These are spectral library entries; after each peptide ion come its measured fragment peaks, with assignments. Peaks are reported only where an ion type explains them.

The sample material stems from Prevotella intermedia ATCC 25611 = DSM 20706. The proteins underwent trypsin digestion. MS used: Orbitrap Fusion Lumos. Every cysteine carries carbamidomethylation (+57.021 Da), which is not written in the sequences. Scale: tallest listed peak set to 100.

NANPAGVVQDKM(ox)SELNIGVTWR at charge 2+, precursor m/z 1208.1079
158.092 ... 20 <a2>
175.119 ... 40 <y1>
186.087 ... 78 <b2>
212.103 ... 17 <internal NP>
226.119 ... 41 <internal PAG>
228.134 ... 13 <internal VQ>
283.104 ... 15 <b3-NH3>
283.140 ... 12 <internal ANP>
300.130 ... 44 <b3>
325.187 ... 62 <internal PAGV>
340.161 ... 17 <internal NPAG>
354.177 ... 15 <internal ANPA>
361.198 ... 21 <y2>
380.157 ... 12 <b4-NH3>
397.183 ... 15 <b4>
424.255 ... 31 <internal PAGVV>
451.194 ... 15 <b5-NH3>
462.246 ... 52 <y3>
508.215 ... 27 <b6-NH3>
525.241 ... 24 <b6>
552.314 ... 17 <internal PAGVVQ>
607.283 ... 46 <b7-NH3>
618.335 ... 100 <y5>
624.310 ... 41 <b7>
723.378 ... 15 <b8>
731.420 ... 32 <y6>
845.462 ... 54 <y7>
942.499 ... 18 <y17-CH4SO^2>
958.545 ... 52 <y8>
974.498 ... 13 <y17^2>
1026.545 ... 78 <y19-CH4SO^2>
1058.544 ... 53 <y19^2>
1087.588 ... 32 <y9>
1174.618 ... 81 <y10>
1176.100 ... 54 <parent-CH4SO^2>
1199.596 ... 15 <parent-NH3^2>
1257.655 ... 73 <y11-CH4SO>
1321.656 ... 27 <y11>
1385.748 ... 84 <y12-CH4SO>
1449.748 ... 29 <y12>
1500.775 ... 54 <y13-CH4SO>
1564.774 ... 25 <y13>
1628.832 ... 72 <y14-CH4SO>
1692.832 ... 26 <y14>
1727.900 ... 77 <y15-CH4SO>
1791.896 ... 27 <y15>
1826.963 ... 15 <y16-CH4SO>
1883.991 ... 31 <y17-CH4SO>
1955.024 ... 12 <y18-CH4SO>
Certainty: 99%

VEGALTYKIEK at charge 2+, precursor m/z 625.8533
102.055 ... 8 <imm E>
129.102 ... 50 <y1-H2O>
130.086 ... 20 <y1-NH3>
136.075 ... 20 <imm Y>
147.113 ... 36 <y1>
197.128 ... 7 <internal LT-H2O>
201.123 ... 100 <a2>
215.139 ... 11 <internal LT>
229.118 ... 62 <b2>
242.150 ... 6 <internal GAL>
243.134 ... 8 <internal IE>
258.108 ... 13 <internal EGA>
258.145 ... 11 <a3>
276.155 ... 9 <y2>
286.140 ... 43 <b3>
292.166 ... 15 <internal YK>
329.182 ... 18 <a4>
343.198 ... 8 <internal GALT>
357.177 ... 15 <b4>
371.191 ... 6 <internal EGAL>
389.240 ... 10 <y3>
447.768 ... 7 <y7^2>
506.298 ... 11 <internal LTYK>
511.798 ... 19 <y9^2>
517.335 ... 18 <y4>
567.313 ... 19 <y10-H2O^2>
576.319 ... 20 <y10^2>
680.398 ... 26 <y5>
781.445 ... 50 <y6>
894.527 ... 33 <y7>
965.565 ... 10 <y8>
1022.588 ... 87 <y9>
1133.620 ... 5 <y10-H2O>
1134.620 ... 6 <y10-H2O 13C>
1151.630 ... 19 <y10>
Certainty: 99%

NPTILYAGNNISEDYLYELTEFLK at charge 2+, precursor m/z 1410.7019
129.102 ... 5 <y1-H2O>
136.075 ... 9 <imm Y>
147.112 ... 8 <y1>
181.096 ... 10 <internal PT-H2O>
184.107 ... 6 <a2>
195.076 ... 12 <b2-NH3>
197.128 ... 5 <internal TI-H2O>
199.107 ... 8 <internal PT>
212.103 ... 44 <b2>
215.139 ... 6 <internal TI>
231.097 ... 5 <internal TE>
251.102 ... 5 <internal DY-CO>
277.154 ... 8 <internal LY>
279.097 ... 6 <internal DY>
294.181 ... 14 <internal PTI-H2O>
295.140 ... 100 <b3-H2O>
296.124 ... 8 <b3-NH3>
310.212 ... 5 <internal TIL-H2O>
312.192 ... 13 <internal PTI>
313.150 ... 27 <b3>
328.223 ... 6 <internal TIL>
378.165 ... 5 <internal TEF>
398.239 ... 5 <a4>
407.265 ... 19 <y3>
408.224 ... 65 <b4-H2O>
409.208 ... 16 <b4-NH3>
425.275 ... 12 <internal PTIL>
426.235 ... 28 <b4>
511.324 ... 9 <a5>
521.308 ... 10 <b5-H2O>
522.292 ... 22 <b5-NH3>
536.308 ... 12 <y4>
539.319 ... 30 <b5>
637.356 ... 26 <y5>
685.359 ... 11 <b6-NH3>
702.383 ... 14 <b6>
750.439 ... 27 <y6>
773.417 ... 7 <b7>
879.481 ... 23 <y7>
1042.545 ... 25 <y8>
1155.628 ... 12 <y9>
1318.692 ... 15 <y10>
1433.718 ... 13 <y11>
1562.764 ... 6 <y12>
1649.791 ... 23 <y13>
Certainty: 98%

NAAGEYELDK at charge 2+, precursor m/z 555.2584
86.096 ... 27 <imm L/I>
88.039 ... 25 <imm D>
129.103 ... 26 <y1-H2O>
136.076 ... 23 <imm Y>
147.113 ... 28 <y1>
158.093 ... 100 <a2>
186.088 ... 70 <b2>
187.072 ... 17 <internal GE>
240.100 ... 14 <b3-NH3>
244.133 ... 13 <y2-H2O>
257.126 ... 19 <b3>
262.140 ... 17 <y2>
293.115 ... 23 <internal EY>
375.226 ... 19 <y3>
504.268 ... 23 <y4>
667.336 ... 21 <y5>
853.400 ... 67 <y7>
924.438 ... 79 <y8>
Certainty: 99%

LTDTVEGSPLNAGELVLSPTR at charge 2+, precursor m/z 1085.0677
175.118 ... 16 <y1>
201.123 ... 7 <internal TV>
215.139 ... 12 <b2>
217.081 ... 13 <internal TD>
229.118 ... 5 <internal VE>
300.119 ... 16 <internal TDT-H2O>
312.155 ... 9 <b3-H2O>
318.129 ... 8 <internal TDT>
330.166 ... 8 <b3>
356.193 ... 6 <y3-NH3>
373.219 ... 20 <y3>
413.203 ... 18 <b4-H2O>
431.213 ... 13 <b4>
460.251 ... 25 <y4>
512.272 ... 6 <b5-H2O>
573.334 ... 16 <y5>
672.404 ... 10 <y6>
785.487 ... 13 <y7>
971.551 ... 19 <y9>
1042.587 ... 16 <y10>
1156.630 ... 19 <y11>
1269.717 ... 5 <y12>
1349.745 ... 5 <y13-NH3>
1366.766 ... 100 <y13>
1453.799 ... 15 <y14>
1510.820 ... 49 <y15>
1621.847 ... 7 <y16-H2O>
1639.860 ... 41 <y16>
1738.920 ... 5 <y17>
1739.929 ... 6 <y17 13C>
Certainty: 99%

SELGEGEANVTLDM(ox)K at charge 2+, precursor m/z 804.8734
102.055 ... 10 <imm E>
129.102 ... 33 <y1-H2O>
130.086 ... 12 <y1-NH3>
147.113 ... 28 <y1>
189.087 ... 54 <a2>
217.082 ... 100 <b2>
230.150 ... 16 <y2-CH4SO>
276.139 ... 12 <y2-H2O>
294.149 ... 36 <y2>
300.156 ... 15 <internal ELG>
409.176 ... 35 <y3>
522.259 ... 36 <y4>
559.310 ... 23 <y5-CH4SO>
623.308 ... 59 <y5>
658.378 ... 18 <y6-CH4SO>
836.414 ... 15 <y7>
907.456 ... 23 <y8>
1029.528 ... 19 <y10-CH4SO>
1093.521 ... 39 <y10>
1215.592 ... 32 <y12-CH4SO>
1279.587 ... 15 <y12>
Certainty: 99%